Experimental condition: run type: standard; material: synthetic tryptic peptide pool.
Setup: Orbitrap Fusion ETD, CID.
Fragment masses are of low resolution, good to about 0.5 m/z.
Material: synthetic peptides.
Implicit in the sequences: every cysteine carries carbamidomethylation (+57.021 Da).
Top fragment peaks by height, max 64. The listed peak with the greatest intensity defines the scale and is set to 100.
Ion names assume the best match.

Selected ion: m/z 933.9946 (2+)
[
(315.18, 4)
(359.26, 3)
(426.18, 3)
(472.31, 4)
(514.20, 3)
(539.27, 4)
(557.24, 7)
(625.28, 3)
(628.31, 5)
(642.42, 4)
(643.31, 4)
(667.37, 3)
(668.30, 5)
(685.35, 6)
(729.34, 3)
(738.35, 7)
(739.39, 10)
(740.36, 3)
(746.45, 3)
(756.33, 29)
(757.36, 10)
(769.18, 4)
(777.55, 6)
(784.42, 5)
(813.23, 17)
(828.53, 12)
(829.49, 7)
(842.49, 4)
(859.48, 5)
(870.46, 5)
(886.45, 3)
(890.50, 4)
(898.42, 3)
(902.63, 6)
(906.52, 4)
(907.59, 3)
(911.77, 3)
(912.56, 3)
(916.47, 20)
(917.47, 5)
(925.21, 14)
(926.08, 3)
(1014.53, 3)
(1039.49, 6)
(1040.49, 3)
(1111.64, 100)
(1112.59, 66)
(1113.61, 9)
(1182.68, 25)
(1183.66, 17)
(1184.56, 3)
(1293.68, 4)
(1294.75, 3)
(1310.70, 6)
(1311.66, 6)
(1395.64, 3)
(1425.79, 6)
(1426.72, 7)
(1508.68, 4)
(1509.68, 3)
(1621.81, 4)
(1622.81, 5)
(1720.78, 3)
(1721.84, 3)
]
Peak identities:
m/z 359.26: y3
m/z 472.31: y4
m/z 642.42: y6
m/z 828.53: y8
m/z 1014.53: y10
m/z 1111.64: y11
m/z 1182.68: y12
m/z 1310.70: y13
m/z 1425.79: y14
m/z 777.55: y15^2
m/z 813.23: y16^2
m/z 557.24: b5
m/z 685.35: b6
m/z 756.33: b7
m/z 1039.49: b10
m/z 1395.64: b14
m/z 1508.68: b15
m/z 1621.81: b16
m/z 1720.78: b17
m/z 1293.68: y13-NH3
m/z 539.27: b5-H2O
m/z 667.37: b6-H2O
m/z 668.30: b6-NH3
m/z 738.35: b7-H2O
m/z 739.39: b7-NH3
m/z 925.21: prec-H2O^2
m/z 740.36: b7-NH3 iso1
m/z 757.36: b7 iso1
m/z 829.49: y8 iso1
m/z 1040.49: b10 iso1
m/z 1112.59: y11 iso1
m/z 1183.66: y12 iso1
m/z 1294.75: y13-NH3 iso1
m/z 1426.72: y14 iso1
m/z 1509.68: b15 iso1
m/z 1721.84: b17 iso1
What it could be:
  LEAQDQAPGEGEGLLIVK | 99%
Mods: none; Calculated monoisotopic mass: 1865.9735 Da; Precursor error: +0.6 ppm; Precursor neutral mass: 1865.975 Da